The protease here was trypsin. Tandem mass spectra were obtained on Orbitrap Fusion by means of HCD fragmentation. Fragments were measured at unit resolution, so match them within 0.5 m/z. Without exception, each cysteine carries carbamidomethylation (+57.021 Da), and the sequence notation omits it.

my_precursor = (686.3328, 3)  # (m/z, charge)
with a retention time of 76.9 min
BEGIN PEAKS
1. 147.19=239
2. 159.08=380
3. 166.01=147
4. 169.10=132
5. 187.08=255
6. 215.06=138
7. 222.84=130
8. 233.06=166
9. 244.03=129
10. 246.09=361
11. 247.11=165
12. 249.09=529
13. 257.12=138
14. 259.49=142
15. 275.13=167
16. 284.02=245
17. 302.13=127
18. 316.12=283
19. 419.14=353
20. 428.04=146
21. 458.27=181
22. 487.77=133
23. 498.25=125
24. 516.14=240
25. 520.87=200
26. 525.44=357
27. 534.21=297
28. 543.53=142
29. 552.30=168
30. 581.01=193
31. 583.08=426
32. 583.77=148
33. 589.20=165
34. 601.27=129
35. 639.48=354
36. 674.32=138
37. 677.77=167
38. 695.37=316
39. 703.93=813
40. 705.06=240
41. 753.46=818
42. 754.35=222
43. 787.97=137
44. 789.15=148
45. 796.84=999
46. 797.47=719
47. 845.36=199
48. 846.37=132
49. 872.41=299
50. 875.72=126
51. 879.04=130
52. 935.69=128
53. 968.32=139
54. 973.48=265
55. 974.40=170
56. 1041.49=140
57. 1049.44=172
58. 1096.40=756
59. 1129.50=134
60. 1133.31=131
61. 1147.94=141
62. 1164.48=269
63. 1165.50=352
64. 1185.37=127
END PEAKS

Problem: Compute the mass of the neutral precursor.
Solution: 2055.977 Da; that is (m/z − 1.00728) times 3.

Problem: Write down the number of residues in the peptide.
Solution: 18 residues in total.

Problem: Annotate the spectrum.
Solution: y1 +K 147.19, y2 +Q 275.13, y7 845.36, y9 +GF 1049.44, y9++ 525.44, y10 +D 1164.48, y10++ 583.08, y11++ +I 639.48, y12++ +E 703.93, y13++ +V 753.46, y14++ +S 796.84, b2 +EG 187.08, b3 +D 302.13, b5 +YS 552.30, y2-H2O 257.12, y4-NH3 458.27, b2-H2O 169.10, b3-H2O 284.02, b5-H2O 534.21, a2 159.08, y7 iso1 846.37

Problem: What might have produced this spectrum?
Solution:
1. EGDYSVEIDGFTLRAEQK, almost certain

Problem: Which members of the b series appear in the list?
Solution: b2, b3 and b5.

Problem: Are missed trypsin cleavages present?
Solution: 1, C-terminal to R14.

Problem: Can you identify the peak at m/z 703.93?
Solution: The peak at m/z 703.93 is the ion y12++, which here means the last 12 residues (EIDGFTLRAEQK), charge 2+.

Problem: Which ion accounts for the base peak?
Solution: What appears at m/z 796.84 is y14++, namely the last 14 residues (SVEIDGFTLRAEQK), charge 2+.